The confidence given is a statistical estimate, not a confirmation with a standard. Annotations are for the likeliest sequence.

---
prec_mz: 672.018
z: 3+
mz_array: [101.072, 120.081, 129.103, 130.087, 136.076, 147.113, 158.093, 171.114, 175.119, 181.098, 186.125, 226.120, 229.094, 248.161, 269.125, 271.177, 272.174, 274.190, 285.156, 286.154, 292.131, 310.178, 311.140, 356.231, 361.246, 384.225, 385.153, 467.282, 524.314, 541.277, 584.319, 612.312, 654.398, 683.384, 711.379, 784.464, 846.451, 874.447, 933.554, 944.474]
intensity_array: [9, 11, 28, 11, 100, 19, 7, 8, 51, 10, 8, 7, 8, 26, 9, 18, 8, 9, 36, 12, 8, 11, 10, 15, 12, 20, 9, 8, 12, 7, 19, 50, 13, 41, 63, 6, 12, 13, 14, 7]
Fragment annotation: [(101.072, "immonium Q"), (120.081, "immonium F"), (129.103, "y1-H2O+"), (130.087, "y1-NH3+"), (136.076, "immonium Y"), (147.113, "y1+"), (171.114, "int(AV)"), (229.094, "int(NN)"), (248.161, "y2+"), (269.125, "b2-NH3+"), (286.154, "b2+"), (292.131, "int(YQ)"), (311.140, "int(FY)"), (361.246, "y3+"), (384.225, "y6-NH3++"), (524.314, "y4+"), (541.277, "b5+"), (584.319, "a6+"), (612.312, "b6+"), (683.384, "a7+"), (711.379, "b7+"), (784.464, "y6+"), (846.451, "a8+"), (874.447, "b8+")]
Interpretation: ERPASAVYQNNIFYITK
Confidence: 99%
PTMs: none
Monoisotopic mass: 2013.0320 Da
Intensity explained: 69%
Cleavages seen: 10 of 16
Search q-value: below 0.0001
From protein: Coatomer subunit alpha (NCU10066, Q7S028)
Protein positions: 332-348
Precursor neutral mass: 2013.032 Da

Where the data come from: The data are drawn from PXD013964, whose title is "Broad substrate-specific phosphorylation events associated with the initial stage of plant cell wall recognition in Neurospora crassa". The sample analysed here came from Neurospora crassa. The protease here was trypsin. The mass spectrometer used for acquisition was Q Exactive.